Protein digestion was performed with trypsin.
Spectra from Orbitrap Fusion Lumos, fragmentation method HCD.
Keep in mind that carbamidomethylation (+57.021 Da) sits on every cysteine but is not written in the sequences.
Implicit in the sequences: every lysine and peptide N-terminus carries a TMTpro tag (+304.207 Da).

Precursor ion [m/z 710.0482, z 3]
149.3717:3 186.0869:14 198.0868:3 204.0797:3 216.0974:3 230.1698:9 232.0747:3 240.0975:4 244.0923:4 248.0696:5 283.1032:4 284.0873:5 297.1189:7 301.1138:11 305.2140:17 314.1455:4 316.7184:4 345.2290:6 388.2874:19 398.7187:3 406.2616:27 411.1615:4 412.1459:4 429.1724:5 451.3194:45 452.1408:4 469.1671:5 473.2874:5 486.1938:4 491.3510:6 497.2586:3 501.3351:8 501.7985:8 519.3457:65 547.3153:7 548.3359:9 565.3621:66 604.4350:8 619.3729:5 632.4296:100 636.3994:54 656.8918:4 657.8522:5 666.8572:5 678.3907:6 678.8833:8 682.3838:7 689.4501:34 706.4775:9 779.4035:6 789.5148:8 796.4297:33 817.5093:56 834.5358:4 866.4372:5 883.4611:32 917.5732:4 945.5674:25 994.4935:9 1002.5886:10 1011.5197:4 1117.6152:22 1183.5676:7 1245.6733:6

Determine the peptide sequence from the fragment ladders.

Since the precursor at m/z 710.0482 has charge 3+, its neutral mass is 2127.123 Da.

The y ions, taken from the C-terminus, build up from water plus a proton (19.018):
y1 451.3194: +432.3016 = K(+304.21)
y2 565.3621: +114.0427 = N
y3 636.3994: +71.0373 = A
y4 796.4297: +160.0303 = C(+57.02)
y5 883.4611: +87.0314 = S
y6 1011.5197: +128.0586 = Q
y8 1183.5676: +172.0479 = possibly D + G
Whole peptide (MH+) minus the last y ion: 944.56 = a stretch of undetermined residues

b series read N-terminus first; origin at a proton (1.007):
b1 406.2616: +405.2543 = T with the terminal +304.21
b2 519.3457: +113.0841 = L/I
b3 632.4296: +113.0839 = L/I
b4 689.4501: +57.0205 = G
b5 817.5093: +128.0592 = Q
b6 945.5674: +128.0581 = Q
b7 1002.5886: +57.0212 = G
b8 1117.6152: +115.0266 = D
b9 1245.6733: +128.0581 = Q

matched_peptide = TIIGQQGDQSCANK; calculated_mass = 2127.124 Da. The masses do not tell L from I, so that choice is not read from the ladders.

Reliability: near certain, 99%
Peak annotations:
| m/z | ion |
|---|---|
| 632.4296 | b3 |
| 565.3621 | y2 |
| 519.3457 | b2 |
| 817.5093 | b5 |
| 636.3994 | y3 |
| 451.3194 | y1 |
| 689.4501 | b4 |
| 796.4297 | y4 |
| 883.4611 | y5 |
| 406.2616 | b1 |
| 945.5674 | b6 |
| 1117.6152 | b8 |
| 305.2140 | tag ion |
| 186.0869 | GQ internal |
| 301.1138 | QGD internal |
| 1002.5886 | b7 |
| 994.4935 | y6-NH3 |
| 548.3359 | y2-NH3 |
| 501.3351 | b2-H2O |
| 789.5148 | a5 |
| 604.4350 | a3 |
| 1183.5676 | y8 |
| 1245.6733 | b9 |
| 779.4035 | y4-NH3 |
| 491.3510 | a2 |
| 866.4372 | y5-NH3 |
| 619.3729 | y3-NH3 |
| 248.0696 | SC internal |
| 429.1724 | QQGD internal |
| 314.1455 | GQQ internal |
| 1011.5197 | y6 |
| 917.5732 | a6 |
| 244.0923 | DQ internal |
| 198.0868 | QS-H2O internal |
| 232.0747 | CA internal |
| 204.0797 | CA-CO internal |
| 398.7187 | y4^2+ |
| 216.0974 | QS internal |
| 497.2586 | y6-H2O^2+ |